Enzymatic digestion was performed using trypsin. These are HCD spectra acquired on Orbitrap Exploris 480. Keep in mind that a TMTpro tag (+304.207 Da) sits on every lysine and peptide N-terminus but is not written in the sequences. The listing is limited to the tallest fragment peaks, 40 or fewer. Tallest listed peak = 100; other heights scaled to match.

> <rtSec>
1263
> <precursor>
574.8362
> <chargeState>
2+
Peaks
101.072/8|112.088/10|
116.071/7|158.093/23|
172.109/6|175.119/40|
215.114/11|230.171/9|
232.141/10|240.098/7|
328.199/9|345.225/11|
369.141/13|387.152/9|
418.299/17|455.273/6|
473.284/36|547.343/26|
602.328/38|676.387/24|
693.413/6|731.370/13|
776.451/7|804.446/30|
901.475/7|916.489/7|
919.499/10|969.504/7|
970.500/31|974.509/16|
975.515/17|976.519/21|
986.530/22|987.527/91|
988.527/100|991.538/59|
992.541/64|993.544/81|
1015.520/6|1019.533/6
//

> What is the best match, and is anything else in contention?
LEEQLGR (99%)

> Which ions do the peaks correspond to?
  101.072 imm. Q
  112.088 imm. R-NH3
  158.093 y1-NH3
  175.119 y1
  215.114 y2-NH3
  232.141 y2
  328.199 y3-NH3
  345.225 y3
  369.141 internal EEQ-H2O
  387.152 internal EEQ
  418.299 b1
  455.273 y4-H2O
  473.284 y4
  547.343 b2
  602.328 y5
  676.387 b3
  731.370 y6
  776.451 a4
  804.446 b4

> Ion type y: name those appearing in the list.
y1, y2, y3, y4, y5 and y6.